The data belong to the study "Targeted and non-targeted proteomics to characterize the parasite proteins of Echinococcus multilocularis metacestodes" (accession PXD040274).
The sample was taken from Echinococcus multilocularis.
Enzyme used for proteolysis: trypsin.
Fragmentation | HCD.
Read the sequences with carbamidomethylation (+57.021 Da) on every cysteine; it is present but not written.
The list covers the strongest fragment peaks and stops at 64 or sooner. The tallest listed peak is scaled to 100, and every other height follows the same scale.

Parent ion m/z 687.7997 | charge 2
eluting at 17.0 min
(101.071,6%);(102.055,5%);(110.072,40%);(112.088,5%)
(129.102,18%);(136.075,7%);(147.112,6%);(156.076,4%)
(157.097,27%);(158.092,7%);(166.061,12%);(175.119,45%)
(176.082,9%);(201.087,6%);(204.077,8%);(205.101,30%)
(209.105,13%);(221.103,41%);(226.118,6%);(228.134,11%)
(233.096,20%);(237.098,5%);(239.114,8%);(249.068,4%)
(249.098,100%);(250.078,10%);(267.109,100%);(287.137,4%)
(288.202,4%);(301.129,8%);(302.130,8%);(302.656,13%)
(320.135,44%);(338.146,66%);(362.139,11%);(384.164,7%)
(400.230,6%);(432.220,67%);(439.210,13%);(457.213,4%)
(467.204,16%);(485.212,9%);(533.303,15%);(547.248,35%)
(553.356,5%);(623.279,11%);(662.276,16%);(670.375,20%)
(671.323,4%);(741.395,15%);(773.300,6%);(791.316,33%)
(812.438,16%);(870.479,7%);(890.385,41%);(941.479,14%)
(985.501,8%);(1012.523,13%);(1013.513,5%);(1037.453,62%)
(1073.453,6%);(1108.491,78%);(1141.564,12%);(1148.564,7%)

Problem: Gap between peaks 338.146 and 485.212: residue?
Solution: The match is phenylalanine (F): gap 147.066, residue mass 147.068.

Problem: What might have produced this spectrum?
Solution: EHAFVEDDGAER
Confidence: confident

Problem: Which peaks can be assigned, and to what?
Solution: 102.06 a_1, 110.07 immonium H, 112.09 immonium R-NH3, 158.09 y_1-NH3, 175.12 y_1, 201.09 int. AE, 209.11 int. HA, 239.11 a_2, 249.10 b_2-H2O, 267.11 b_2, 287.14 y_2-NH3, 320.14 b_3-H2O, 338.15 b_3, 432.22 y_4, 467.20 b_4-H2O, 485.21 b_4, 547.25 y_5, 623.28 y_11++, 662.28 y_6, 773.30 y_7-H2O, 791.32 y_7, 890.39 y_8, 1037.45 y_9, 1108.49 y_10